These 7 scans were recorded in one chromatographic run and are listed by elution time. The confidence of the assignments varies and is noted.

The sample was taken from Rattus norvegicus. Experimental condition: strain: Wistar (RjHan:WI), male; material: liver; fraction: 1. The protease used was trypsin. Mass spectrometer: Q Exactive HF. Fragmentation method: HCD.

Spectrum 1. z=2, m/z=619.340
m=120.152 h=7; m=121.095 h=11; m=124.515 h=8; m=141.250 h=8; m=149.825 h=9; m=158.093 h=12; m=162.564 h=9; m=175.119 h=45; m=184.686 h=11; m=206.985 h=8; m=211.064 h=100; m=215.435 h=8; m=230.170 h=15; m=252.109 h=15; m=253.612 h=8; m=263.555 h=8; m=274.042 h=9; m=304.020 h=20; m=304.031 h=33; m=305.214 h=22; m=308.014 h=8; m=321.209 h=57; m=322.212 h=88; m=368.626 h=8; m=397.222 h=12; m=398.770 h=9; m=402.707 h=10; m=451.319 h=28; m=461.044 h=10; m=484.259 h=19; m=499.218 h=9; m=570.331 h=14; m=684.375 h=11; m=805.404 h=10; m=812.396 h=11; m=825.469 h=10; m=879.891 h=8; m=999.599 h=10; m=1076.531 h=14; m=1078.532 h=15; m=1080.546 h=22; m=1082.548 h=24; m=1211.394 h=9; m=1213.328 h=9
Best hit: (tmtpro)-QHNHLER - toss-up
Marked peaks:
m=120.152 h=7 = ?; m=121.095 h=11 = ?; m=124.515 h=8 = ?; m=141.250 h=8 = ?; m=149.825 h=9 = ?; m=158.093 h=12 = y1-NH3; m=162.564 h=9 = ?; m=175.119 h=45 = y1; m=184.686 h=11 = ?; m=206.985 h=8 = ?; m=211.064 h=100 = ?; m=215.435 h=8 = ?; m=230.170 h=15 = ?; m=252.109 h=15 = ?; m=253.612 h=8 = ?; m=263.555 h=8 = ?; m=274.042 h=9 = ?; m=304.020 h=20 = ?; m=304.031 h=33 = ?; m=305.214 h=22 = whole tag; m=308.014 h=8 = ?; m=321.209 h=57 = ?; m=322.212 h=88 = ?; m=368.626 h=8 = ?; m=397.222 h=12 = ?; m=398.770 h=9 = ?; m=402.707 h=10 = b4-NH3^2; m=451.319 h=28 = ?; m=461.044 h=10 = ?; m=484.259 h=19 = ?; m=499.218 h=9 = ?; m=570.331 h=14 = b2; m=684.375 h=11 = b3; m=805.404 h=10 = y6; m=812.396 h=11 = ?; m=825.469 h=10 = ?; m=879.891 h=8 = ?; m=999.599 h=10 = ?; m=1076.531 h=14 = ?; m=1078.532 h=15 = ?; m=1080.546 h=22 = ?; m=1082.548 h=24 = ?; m=1211.394 h=9 = ?; m=1213.328 h=9 = ?

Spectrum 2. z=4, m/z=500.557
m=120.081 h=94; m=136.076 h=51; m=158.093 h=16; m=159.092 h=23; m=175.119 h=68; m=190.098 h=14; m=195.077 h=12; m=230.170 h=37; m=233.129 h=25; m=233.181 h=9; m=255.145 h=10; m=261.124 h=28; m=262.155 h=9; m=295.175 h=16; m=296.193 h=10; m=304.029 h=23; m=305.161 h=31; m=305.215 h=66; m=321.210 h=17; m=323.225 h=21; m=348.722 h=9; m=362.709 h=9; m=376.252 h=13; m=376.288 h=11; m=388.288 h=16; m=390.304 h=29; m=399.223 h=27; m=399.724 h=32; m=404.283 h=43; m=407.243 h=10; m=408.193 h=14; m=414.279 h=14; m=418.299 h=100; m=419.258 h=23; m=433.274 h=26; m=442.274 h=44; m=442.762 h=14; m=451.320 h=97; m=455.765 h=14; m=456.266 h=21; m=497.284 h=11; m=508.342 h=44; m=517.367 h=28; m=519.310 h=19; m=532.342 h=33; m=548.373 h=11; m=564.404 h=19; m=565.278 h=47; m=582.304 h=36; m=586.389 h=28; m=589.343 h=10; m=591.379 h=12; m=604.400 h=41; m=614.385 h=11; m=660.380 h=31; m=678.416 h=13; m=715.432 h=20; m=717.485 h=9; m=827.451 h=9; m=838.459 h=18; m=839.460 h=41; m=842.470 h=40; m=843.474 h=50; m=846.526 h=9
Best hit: not identified

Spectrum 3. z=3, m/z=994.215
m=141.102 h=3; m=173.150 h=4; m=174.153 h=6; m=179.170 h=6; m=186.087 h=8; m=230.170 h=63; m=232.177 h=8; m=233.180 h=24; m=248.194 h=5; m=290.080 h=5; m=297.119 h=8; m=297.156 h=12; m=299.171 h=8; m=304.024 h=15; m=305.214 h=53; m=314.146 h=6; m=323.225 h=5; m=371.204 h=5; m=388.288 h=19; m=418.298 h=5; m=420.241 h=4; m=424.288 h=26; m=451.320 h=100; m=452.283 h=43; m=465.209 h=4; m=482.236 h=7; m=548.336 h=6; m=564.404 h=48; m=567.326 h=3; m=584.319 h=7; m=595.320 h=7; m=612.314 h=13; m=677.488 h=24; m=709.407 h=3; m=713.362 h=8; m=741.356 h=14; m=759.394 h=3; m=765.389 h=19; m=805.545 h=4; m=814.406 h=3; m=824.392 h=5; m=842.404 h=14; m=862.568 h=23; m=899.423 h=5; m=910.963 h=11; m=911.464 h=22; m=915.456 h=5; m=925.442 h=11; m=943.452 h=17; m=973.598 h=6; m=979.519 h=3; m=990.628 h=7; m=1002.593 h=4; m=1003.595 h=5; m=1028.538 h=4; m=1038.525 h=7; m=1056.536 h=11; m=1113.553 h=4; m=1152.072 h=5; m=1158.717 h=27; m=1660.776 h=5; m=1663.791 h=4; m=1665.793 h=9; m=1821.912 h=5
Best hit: no confident match

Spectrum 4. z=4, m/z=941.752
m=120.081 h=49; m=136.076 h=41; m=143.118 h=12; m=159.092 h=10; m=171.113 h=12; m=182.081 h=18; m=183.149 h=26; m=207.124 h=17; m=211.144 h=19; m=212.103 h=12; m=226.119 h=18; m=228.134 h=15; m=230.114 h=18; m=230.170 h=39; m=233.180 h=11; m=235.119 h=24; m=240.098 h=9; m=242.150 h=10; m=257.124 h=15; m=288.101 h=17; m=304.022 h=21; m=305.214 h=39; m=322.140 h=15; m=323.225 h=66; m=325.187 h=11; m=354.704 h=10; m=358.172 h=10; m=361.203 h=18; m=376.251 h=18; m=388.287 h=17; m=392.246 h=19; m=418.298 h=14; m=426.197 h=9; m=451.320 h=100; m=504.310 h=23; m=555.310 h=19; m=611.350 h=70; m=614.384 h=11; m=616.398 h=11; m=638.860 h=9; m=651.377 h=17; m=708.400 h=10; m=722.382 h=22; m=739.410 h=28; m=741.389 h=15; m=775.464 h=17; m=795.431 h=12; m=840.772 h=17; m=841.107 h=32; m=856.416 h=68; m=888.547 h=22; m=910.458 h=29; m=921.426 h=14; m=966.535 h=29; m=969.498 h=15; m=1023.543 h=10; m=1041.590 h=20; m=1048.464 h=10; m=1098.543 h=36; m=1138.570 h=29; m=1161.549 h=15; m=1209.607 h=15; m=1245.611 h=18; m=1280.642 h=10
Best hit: unidentified

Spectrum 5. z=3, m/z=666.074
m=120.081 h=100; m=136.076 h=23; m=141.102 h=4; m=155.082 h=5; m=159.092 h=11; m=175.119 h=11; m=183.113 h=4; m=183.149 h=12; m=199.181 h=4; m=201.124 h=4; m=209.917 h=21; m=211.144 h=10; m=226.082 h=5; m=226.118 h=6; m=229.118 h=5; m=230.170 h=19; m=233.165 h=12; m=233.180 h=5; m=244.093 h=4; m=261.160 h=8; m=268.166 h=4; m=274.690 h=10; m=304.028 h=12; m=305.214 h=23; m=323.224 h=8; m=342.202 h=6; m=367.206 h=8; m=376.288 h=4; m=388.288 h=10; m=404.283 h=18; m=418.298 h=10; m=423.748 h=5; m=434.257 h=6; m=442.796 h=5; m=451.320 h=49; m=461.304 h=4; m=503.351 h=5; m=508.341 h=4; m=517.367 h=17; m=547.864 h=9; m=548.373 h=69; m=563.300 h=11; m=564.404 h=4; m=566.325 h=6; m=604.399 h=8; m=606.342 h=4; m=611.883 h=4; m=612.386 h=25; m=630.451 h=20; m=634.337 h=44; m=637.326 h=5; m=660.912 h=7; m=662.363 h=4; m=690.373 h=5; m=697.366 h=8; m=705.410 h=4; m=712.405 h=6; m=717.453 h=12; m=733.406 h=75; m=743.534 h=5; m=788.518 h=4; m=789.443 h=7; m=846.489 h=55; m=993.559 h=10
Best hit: no confident match

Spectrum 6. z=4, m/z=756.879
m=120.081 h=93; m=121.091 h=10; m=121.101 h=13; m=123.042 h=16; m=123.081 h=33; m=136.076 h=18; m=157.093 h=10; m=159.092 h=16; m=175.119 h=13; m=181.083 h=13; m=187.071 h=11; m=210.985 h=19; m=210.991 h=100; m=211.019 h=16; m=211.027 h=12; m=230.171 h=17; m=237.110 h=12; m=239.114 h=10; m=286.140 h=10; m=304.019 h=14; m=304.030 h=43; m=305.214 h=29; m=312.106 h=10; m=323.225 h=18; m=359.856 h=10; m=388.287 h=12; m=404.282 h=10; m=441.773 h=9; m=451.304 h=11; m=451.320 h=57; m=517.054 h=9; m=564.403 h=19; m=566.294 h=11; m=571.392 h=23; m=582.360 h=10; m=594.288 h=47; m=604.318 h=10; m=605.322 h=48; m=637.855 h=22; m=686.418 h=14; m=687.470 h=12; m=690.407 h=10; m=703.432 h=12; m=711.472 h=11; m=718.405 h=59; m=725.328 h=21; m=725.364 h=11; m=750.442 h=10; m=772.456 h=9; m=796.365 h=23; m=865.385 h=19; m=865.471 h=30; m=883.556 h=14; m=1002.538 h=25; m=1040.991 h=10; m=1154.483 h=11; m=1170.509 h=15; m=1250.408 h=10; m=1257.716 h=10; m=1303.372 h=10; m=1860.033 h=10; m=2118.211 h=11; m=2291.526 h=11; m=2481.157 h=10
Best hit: no reliable match

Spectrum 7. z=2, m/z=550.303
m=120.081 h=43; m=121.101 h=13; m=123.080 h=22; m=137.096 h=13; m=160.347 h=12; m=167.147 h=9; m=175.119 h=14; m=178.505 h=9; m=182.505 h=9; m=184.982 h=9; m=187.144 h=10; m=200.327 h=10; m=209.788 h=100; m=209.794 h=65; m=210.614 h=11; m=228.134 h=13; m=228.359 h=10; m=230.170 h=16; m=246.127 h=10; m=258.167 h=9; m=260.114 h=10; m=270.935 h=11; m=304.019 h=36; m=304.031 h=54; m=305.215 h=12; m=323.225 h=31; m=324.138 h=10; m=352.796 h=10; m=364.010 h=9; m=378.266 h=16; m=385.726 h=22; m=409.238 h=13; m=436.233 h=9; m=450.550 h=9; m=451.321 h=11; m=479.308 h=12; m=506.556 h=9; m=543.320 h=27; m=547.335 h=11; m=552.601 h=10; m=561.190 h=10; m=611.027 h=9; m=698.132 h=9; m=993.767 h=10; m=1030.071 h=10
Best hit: no confident match